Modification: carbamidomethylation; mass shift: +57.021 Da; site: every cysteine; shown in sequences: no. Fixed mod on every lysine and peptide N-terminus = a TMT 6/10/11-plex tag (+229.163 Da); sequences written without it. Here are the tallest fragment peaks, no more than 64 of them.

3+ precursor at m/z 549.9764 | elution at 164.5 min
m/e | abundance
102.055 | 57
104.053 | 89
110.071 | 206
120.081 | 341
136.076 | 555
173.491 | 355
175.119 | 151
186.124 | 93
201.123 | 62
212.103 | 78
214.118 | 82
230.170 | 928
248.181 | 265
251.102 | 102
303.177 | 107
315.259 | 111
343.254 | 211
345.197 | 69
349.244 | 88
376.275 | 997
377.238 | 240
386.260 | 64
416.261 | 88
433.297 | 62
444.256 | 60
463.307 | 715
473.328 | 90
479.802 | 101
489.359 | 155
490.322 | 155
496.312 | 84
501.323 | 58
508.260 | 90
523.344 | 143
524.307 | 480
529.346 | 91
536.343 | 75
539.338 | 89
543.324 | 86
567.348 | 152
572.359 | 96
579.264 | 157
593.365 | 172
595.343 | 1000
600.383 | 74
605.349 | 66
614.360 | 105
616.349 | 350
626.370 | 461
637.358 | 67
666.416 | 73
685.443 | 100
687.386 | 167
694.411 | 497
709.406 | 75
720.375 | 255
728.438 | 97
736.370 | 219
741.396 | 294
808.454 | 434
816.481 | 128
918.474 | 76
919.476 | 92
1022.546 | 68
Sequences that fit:
1. FFAVNVDYSK: secure
Modifications: only the fixed ones
Monoisotopic mass: 1646.9074 Da
Intensity explained: 58%
Backbone bonds with an ion: 9 of 9
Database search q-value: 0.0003
Order taken from the database: none
Marked peaks:
y1 +K 376.275
y2 +S 463.307
y3 +Y 626.370
y4 +D 741.396
b1 +F 377.238
b2 +F 524.307
b3 +A 595.343
b4 +V 694.411
b5 +N 808.454
b7 +VD 1022.546
a1 349.244
a2 496.312
a3 567.348
a4 666.416
internal VN-CO 186.124
internal VN 214.118
internal YS 251.102
imm. F 120.081
imm. Y 136.076
tag ion 230.170

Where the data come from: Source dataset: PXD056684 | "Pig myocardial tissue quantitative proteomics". The biological source of the sample is Sus scrofa domesticus. Sample conditions: strain: Large White; material: myocardial tissue. Proteolytic enzyme: trypsin. Instrument: Orbitrap Fusion (fragmentation by HCD).